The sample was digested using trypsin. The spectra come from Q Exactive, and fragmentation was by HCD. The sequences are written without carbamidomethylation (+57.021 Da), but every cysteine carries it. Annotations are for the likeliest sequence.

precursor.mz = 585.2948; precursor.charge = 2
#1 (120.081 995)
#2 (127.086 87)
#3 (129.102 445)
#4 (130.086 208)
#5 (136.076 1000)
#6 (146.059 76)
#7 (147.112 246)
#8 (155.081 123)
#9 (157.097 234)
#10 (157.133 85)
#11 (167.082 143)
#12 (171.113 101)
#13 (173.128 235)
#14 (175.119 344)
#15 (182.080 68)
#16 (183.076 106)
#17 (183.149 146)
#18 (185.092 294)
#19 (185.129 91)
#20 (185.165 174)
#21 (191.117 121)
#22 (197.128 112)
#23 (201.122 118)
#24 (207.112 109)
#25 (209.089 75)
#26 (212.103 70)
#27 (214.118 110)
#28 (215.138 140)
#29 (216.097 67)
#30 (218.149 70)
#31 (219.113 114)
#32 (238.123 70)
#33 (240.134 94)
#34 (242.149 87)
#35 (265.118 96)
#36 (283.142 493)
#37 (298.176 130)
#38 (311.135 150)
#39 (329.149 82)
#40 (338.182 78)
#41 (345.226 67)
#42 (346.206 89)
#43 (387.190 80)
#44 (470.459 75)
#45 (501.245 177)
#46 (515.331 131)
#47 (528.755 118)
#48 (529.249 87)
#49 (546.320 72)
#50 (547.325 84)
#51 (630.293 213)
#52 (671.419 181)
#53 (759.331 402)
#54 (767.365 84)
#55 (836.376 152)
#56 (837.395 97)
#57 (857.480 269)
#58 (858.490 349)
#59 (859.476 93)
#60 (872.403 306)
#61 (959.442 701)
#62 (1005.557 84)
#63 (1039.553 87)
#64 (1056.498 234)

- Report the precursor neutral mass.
  Neutral mass = 2 × (m/z − 1.00728) = 1168.575 Da.

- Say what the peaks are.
  175.12	y1 +R
338.18	y2 +Y
501.25	y3 +Y
630.29	y4 +E
759.33	y5 +E
959.44	y7 +SI
1056.50	y8 +P
528.76	y8^2
298.18	b3 +IPS
183.15	a2
136.08	immonium Y

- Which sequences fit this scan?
  IPSIEEYYR (0.99)

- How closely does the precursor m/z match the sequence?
  Against the calculated m/z of 585.2955, the error is -1.2 ppm.

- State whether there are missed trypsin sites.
  Zero missed sites.

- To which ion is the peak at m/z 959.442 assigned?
  The peak at m/z 959.442 is the ion y7, which here means the last 7 residues (SIEEYYR), charge 1+.

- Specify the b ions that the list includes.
  b3.